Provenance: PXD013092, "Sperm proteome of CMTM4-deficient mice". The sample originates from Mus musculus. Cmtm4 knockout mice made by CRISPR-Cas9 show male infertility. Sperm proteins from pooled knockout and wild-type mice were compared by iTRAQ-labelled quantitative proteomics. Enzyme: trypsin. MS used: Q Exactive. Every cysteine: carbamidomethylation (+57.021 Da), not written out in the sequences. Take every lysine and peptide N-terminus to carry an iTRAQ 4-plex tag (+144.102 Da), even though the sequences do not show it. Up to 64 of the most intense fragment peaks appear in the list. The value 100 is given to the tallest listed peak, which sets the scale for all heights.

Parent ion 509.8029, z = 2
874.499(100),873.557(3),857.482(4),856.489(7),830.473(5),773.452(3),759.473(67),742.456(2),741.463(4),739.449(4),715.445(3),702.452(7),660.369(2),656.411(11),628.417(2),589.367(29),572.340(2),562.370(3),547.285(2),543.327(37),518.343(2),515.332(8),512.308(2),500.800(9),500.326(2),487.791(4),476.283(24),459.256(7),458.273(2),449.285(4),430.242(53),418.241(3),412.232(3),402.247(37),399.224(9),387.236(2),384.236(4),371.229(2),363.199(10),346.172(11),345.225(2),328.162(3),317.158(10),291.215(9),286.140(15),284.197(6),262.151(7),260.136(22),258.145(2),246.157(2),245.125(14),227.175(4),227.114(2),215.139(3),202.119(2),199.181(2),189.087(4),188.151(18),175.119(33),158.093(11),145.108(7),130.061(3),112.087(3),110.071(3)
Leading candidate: DGLILTSR [firm]
Theoretical neutral mass: 1017.5940 Da
Precursor mass error: -2.7 ppm
Bond coverage: 7 of 7
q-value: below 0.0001
Protein match: Parkinson disease protein 7 homolog (Park7, Q99LX0)
Residues: 149-156
Peak labels:
874.499(100) "?",873.557(3) "?",857.482(4) "?",856.489(7) "?",830.473(5) "?",773.452(3) "?",759.473(67) "y7",742.456(2) "?",741.463(4) "y7-H2O",739.449(4) "b6-H2O",715.445(3) "?",702.452(7) "y6",660.369(2) "?",656.411(11) "b5",628.417(2) "a5",589.367(29) "y5",572.340(2) "y5-NH3",562.370(3) "?",547.285(2) "?",543.327(37) "b4",518.343(2) "?",515.332(8) "a4",512.308(2) "?",500.800(9) "precursor-H2O²⁺",500.326(2) "?",487.791(4) "?",476.283(24) "y4",459.256(7) "y4-NH3",458.273(2) "y4-H2O",449.285(4) "?",430.242(53) "b3",418.241(3) "?",412.232(3) "b3-H2O",402.247(37) "a3",399.224(9) "?",387.236(2) "?",384.236(4) "?",371.229(2) "?",363.199(10) "y3",346.172(11) "y3-NH3",345.225(2) "?",328.162(3) "?",317.158(10) "b2",291.215(9) "?",286.140(15) "?",284.197(6) "int GLI",262.151(7) "y2",260.136(22) "b1",258.145(2) "?",246.157(2) "?",245.125(14) "y2-NH3",227.175(4) "int LI",227.114(2) "?",215.139(3) "int LT",202.119(2) "?",199.181(2) "int LI-CO",189.087(4) "int TS",188.151(18) "?",175.119(33) "y1",158.093(11) "y1-NH3",145.108(7) "cleaved tag",130.061(3) "?",112.087(3) "imm(R-NH3)",110.071(3) "?"